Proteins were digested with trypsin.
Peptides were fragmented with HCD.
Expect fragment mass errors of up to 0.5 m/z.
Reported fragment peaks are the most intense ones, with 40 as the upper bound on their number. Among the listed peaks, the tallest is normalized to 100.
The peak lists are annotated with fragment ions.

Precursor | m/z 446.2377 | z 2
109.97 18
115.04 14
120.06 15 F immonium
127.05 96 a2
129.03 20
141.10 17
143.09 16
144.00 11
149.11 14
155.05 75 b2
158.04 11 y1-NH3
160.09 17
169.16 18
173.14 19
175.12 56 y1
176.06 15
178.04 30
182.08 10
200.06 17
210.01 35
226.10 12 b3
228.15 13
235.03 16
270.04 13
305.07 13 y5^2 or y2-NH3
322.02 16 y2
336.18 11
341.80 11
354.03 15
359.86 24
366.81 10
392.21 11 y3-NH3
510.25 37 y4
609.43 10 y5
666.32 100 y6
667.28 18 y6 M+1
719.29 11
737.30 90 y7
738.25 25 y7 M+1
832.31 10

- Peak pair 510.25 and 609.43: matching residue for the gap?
  The distance between the peaks is 99.18, which fits the residue mass of valine (V), 99.07.

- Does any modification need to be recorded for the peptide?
  No.

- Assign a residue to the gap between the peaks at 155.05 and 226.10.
  Spacing 71.05 -> alanine (A), residue mass 71.04.

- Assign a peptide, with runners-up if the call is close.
  GPAGVTSFR [0.99]

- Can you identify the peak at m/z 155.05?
  Ion: b2. m/z: 155.05. Corresponds to the first 2 residues (GP), charge 1+.